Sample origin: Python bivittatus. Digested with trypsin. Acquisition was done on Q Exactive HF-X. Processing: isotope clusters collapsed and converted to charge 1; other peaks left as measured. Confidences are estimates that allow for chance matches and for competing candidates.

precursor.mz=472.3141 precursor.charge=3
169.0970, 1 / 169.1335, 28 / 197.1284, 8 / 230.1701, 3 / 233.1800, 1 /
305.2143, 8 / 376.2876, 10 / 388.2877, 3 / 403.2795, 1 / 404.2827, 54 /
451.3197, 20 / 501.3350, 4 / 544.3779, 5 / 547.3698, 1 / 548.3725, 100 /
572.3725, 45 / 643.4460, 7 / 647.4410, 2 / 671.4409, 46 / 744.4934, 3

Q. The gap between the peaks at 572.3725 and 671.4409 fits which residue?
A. The residue mass of valine (V) is 99.0684, which matches the gap of 99.0684.

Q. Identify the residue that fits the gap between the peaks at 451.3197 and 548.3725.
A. They sit 97.0528 apart, and that matches proline (P) (residue mass 97.0528).

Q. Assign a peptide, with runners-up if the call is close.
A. [TMTpro]-VPAVPVPK[TMTpro] (prob. 0.99)

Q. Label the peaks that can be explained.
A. 169.10 -> internal-PA | 169.13 -> internal-VP-CO | 197.13 -> internal-VP | 305.21 -> tag ion | 376.29 -> a1 | 404.28 -> b1 | 451.32 -> y1 | 501.34 -> b2 | 544.38 -> a3 | 548.37 -> y2 | 572.37 -> b3 | 643.45 -> a4 | 647.44 -> y3 | 671.44 -> b4 | 744.49 -> y4

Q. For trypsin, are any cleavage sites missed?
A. Zero.

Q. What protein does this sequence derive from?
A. Titin (TTN, A0A9F5I8Y1), residues 9511 to 9518.

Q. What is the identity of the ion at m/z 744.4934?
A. The ion y4 accounts for m/z 744.4934: the last 4 residues (PVPK), charge 1+.